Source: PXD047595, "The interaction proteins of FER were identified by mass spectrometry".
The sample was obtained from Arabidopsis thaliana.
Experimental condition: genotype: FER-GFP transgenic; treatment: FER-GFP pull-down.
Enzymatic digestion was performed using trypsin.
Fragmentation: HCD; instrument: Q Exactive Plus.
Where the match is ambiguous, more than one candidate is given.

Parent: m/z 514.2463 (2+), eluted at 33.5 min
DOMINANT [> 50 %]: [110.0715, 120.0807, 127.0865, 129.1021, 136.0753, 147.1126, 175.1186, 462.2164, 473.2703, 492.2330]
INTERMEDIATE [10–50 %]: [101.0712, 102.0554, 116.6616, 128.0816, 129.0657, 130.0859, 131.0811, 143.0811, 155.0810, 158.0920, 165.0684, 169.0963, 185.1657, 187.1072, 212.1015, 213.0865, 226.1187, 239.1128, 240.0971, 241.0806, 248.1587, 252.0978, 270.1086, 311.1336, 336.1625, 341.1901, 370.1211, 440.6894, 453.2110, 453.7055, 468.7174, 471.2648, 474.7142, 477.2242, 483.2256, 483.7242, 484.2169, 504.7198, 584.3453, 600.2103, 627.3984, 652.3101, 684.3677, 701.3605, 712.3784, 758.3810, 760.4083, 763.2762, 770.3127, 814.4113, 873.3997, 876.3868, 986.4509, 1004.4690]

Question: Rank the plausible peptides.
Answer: GPDGPMPQTK
Reliability: very strong

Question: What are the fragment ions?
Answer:
  147.1126 y1
  248.1587 y2
  473.2703 y4
  701.3605 y6
  758.3810 y7
  873.3997 y8
  155.0810 b2
  270.1086 b3
  129.1021 y1-H2O
  130.0859 y1-NH3
  477.2242 y9-NH3²⁺
  252.0978 b3-H2O
  127.0865 a2
  101.0712 Imm-Q

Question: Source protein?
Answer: Elongation factor Tu, mitochondrial (TUFA, Q9ZT91), residues 163 to 172; the same sequence is also encoded elsewhere (other genes: 3).

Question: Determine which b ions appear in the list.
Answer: b2 and b3.